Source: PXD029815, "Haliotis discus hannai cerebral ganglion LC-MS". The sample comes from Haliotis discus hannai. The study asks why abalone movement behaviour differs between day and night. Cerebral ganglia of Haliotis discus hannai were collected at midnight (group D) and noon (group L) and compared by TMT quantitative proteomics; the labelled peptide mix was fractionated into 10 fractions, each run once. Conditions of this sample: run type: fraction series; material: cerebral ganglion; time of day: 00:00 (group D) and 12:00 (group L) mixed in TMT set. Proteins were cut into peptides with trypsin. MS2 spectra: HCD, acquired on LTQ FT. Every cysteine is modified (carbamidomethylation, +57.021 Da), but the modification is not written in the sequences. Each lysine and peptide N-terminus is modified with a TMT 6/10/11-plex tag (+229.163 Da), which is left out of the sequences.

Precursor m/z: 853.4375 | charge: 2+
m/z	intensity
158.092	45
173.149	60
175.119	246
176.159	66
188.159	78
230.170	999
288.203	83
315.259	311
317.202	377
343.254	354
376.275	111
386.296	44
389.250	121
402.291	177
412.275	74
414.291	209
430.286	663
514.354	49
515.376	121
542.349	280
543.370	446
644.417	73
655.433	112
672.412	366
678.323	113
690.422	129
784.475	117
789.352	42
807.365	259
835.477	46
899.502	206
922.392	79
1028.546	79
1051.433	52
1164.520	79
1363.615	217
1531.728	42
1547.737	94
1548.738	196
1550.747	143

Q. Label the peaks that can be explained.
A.
175.119: y1
288.203: y2
389.250: y3
678.323: y5
807.365: y6
922.392: y7
1051.433: y8
1164.520: y9
1363.615: y11
343.254: b1
414.291: b2
542.349: b3
655.433: b4
784.475: b5
899.502: b6
1028.546: b7
158.092: y1-NH3
789.352: y6-H2O
315.259: a1
386.296: a2
514.354: a3
230.170: intact tag

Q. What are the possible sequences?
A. IAQLEDECETLR [near certain, 99%]

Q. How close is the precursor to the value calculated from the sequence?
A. The mass error is +2.9 ppm, as the calculated m/z is 853.4350.